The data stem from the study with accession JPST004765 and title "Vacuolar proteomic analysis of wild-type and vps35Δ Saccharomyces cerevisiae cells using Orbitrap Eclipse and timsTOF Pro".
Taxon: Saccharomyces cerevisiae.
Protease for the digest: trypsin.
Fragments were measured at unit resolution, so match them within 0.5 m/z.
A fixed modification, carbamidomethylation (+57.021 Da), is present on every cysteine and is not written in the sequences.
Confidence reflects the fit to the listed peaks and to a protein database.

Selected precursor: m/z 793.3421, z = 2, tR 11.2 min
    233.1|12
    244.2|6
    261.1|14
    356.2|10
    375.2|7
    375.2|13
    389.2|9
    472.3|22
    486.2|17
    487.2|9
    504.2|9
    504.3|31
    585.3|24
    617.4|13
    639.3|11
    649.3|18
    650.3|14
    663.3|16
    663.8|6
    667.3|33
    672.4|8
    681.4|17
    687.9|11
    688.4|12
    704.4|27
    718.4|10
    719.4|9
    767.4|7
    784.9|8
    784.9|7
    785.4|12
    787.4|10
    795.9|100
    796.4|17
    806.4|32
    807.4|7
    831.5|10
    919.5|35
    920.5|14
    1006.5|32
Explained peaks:
| m/z | ion |
|---|---|
| 375.2 | y3 |
| 504.3 | y4 |
| 617.4 | y5 |
| 704.4 | y6 |
| 919.5 | y8 |
| 663.3 | y11^2 |
| 261.1 | b2 |
| 667.3 | b5 |
| 244.2 | b2-NH3 |
| 486.2 | b4-H2O |
| 649.3 | b5-H2O |
| 233.1 | a2 |
| 639.3 | a5 |
| 767.4 | a6 |
| 920.5 | y8 13C |
Peptide: EMENYQSSIEAER, 99%
Mods: none; Formula: C64H100N18O27S; Bond coverage: 6 of 12; Protein: Probable glucose transporter HXT5 (HXT5, P38695); Precursor neutral mass: 1584.670 Da; Cleavage: one end was not made by the enzyme; Order not shown by the fragments: E1-M2, E3-Y5, Q6-S7, A11-R13